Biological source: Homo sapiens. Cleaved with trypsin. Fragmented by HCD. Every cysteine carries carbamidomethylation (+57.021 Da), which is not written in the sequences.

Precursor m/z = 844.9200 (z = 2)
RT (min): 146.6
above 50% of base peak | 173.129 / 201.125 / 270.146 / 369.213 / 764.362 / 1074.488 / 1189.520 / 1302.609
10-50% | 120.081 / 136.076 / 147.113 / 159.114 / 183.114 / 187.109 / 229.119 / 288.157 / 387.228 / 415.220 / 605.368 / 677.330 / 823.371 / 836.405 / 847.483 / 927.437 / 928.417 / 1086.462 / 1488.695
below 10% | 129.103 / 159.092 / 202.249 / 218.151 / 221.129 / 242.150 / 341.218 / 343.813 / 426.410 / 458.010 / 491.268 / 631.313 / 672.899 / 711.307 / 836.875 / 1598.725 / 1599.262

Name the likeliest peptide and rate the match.
SISVIDFYSGECIAK - 99%

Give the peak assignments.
{"a2": 173.129, "y10": 1189.520, "b3-H2O": 270.146, "b4-H2O": 369.213, "b2": 201.125, "y11": 1302.609, "y7": 764.362, "y9": 1074.488, "b3": 288.157, "y8": 927.437, "immonium Y": 136.076, "y13": 1488.695, "internal-SV-CO": 159.114, "immonium F": 120.081, "internal-SV": 187.109, "internal-ID": 229.119, "y1": 147.113, "precursor-NH3++": 836.405, "y6": 677.330, "b4": 387.228, "internal-SVID": 415.220, "b2-H2O": 183.114, "y2": 218.151, "y4": 491.268, "y1-H2O": 129.103}

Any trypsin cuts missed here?
The peptide contains none.